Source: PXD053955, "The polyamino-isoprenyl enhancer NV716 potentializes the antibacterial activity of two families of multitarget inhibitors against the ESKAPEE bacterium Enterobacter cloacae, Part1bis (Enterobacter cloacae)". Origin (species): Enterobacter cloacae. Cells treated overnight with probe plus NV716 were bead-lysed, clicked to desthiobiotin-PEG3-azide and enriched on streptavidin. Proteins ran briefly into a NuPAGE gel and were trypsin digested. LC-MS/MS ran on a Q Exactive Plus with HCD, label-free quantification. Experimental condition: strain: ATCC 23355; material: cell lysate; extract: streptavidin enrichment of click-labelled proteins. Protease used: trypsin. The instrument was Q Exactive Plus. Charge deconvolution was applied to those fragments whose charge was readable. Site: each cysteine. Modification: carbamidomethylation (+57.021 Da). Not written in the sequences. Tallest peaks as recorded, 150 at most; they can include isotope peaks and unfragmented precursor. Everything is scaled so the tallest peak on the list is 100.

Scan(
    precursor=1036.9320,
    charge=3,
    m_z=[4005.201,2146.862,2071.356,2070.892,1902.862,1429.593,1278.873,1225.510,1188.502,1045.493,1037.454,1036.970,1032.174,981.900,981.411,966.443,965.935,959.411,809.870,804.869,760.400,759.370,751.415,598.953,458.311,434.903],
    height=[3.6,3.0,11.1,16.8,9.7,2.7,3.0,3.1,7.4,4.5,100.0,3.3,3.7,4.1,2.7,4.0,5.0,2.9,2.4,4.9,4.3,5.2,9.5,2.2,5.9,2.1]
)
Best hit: SLIKNSGWNIFGLALPLLMAIPVMGILAR [60%]; or none of these [40%]
Observed mass: 3107.774 Da
Interpreted peaks:
m/z 751.415: b14++